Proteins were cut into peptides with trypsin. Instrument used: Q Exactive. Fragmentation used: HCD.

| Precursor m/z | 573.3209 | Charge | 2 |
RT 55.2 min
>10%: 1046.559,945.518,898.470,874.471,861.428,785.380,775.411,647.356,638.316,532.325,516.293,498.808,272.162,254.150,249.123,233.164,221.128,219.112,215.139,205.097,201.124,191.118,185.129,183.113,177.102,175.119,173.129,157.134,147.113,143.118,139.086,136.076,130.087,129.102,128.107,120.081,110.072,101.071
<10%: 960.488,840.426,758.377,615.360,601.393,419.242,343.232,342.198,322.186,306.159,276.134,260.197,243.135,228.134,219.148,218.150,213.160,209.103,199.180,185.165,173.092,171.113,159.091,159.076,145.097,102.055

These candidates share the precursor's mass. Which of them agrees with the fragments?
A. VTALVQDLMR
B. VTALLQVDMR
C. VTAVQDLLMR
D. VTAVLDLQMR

C, VTAVQDLLMR. The number of matched b and y ions is 8 for A, 7 for B, 11 for C and 8 for D.

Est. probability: 0.99
Peak labels:
775.411 y6
945.518 y8
183.113 b2-H2O
254.150 b3-H2O
173.129 a2
201.124 b2
874.471 y7
647.356 y5
175.119 y1
532.325 y4
1046.559 y9
272.162 b3
101.071 Q immonium
758.377 y6-NH3
306.159 y2
419.242 y3